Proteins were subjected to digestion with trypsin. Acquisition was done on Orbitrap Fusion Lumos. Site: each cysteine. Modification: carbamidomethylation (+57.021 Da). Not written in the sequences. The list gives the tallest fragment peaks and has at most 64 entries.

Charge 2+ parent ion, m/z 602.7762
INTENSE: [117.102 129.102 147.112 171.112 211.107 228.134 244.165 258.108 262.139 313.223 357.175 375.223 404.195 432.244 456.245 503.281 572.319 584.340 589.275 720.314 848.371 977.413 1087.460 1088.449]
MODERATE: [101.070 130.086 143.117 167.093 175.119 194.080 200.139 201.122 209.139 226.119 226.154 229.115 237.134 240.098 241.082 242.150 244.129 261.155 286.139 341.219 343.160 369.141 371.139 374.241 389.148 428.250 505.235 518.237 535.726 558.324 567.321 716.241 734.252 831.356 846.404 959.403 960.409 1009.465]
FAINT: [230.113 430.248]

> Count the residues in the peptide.
Residues: 10.

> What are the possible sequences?
VQEQMANCPK
Match confidence: 99%

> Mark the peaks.
101.070,Imm-Q
129.102,y_1-H2O
130.086,y_1-NH3
147.112,y_1
200.139,a_2
211.107,b_2-NH3
226.154,y_2-H2O
228.134,b_2
230.113,internal QE-CO
240.098,internal QE-H2O
244.165,y_2
258.108,internal QE
357.175,b_3
371.139,internal EQM-H2O
389.148,internal EQM
404.195,y_3
518.237,y_4
589.275,y_5
720.314,y_6
848.371,y_7
959.403,y_8-H2O
960.409,y_8-H2O iso1
977.413,y_8
1087.460,y_9-H2O
1088.449,y_9-NH3

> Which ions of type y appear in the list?
y1, y2, y3, y4, y5, y6, y7 and y8.

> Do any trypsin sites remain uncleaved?
Zero.

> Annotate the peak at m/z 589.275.
mz=589.275; ion=y_5; description=the last 5 residues (ANCPK), charge 1+